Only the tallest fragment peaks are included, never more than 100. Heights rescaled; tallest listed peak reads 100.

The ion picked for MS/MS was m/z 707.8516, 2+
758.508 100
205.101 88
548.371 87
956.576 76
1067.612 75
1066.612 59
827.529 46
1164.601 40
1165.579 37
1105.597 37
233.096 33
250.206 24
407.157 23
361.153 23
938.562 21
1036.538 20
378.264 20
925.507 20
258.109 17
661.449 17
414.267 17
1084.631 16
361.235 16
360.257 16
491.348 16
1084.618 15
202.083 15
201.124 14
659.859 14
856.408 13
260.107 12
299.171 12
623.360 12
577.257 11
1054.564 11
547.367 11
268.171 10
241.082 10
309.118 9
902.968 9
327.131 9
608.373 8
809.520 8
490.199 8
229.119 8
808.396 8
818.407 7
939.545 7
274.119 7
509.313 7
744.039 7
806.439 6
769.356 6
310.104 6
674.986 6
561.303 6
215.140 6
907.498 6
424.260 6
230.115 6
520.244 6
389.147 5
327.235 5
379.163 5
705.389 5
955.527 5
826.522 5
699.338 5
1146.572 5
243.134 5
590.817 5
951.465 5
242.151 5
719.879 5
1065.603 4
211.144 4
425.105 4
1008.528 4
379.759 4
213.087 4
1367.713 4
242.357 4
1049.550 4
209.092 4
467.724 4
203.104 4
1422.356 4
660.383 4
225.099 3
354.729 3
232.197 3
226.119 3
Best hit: TMQES[+79.9663]PLGLQVK[+4.0251] (confidence 99%)
Mods: phosphorylation on S5 and a SILAC label on K12
Molecular formula: C57H96[2H]4N15O22PS
Source protein: Myeloid zinc finger 1 (MZF1, P28698)
Location: 173-184
Taxon: Homo sapiens
Precursor neutral mass: 1413.689 Da
Residues the ladder does not order: T1-M2, V11-K12
Ions assigned: 205.101 -> a2; 211.144 -> int PL; 230.115 -> int QE-28; 232.197 -> y2-18; 233.096 -> b2; 242.151 -> int LQ; 250.206 -> y2; 258.109 -> int QE; 260.107 -> int MQ; 268.171 -> int PLG; 299.171 -> int GLQ; 360.257 -> y3-18; 361.153 -> b3; 361.235 -> y3-17; 378.264 -> y3; 379.759 -> y7^2+; 389.147 -> int MQE; 414.267 -> y8-98^2+; 425.105 -> int QES[+79.9663]; 490.199 -> b4; 491.348 -> y4; 509.313 -> int PLGLQ; 548.371 -> y5; 608.373 -> int PLGLQV; 661.449 -> y6; 699.338 -> precursor-17^2+; 758.508 -> y7; 769.356 -> b7-98; 827.529 -> y8-98; 907.498 -> y8-18; 925.507 -> y8; 956.576 -> y9-98; 1036.538 -> y9-18; 1054.564 -> y9; 1084.631 -> y10-98; 1164.601 -> y10-18; 1165.579 -> y10-17

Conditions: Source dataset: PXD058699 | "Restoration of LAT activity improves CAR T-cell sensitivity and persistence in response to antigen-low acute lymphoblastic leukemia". The sample was obtained from Homo sapiens. The sample was digested using trypsin. MS/MS acquired on Q Exactive HF-X. Peaks come from MaxQuant's processed lists, in which most multiply charged fragments are given as 1+.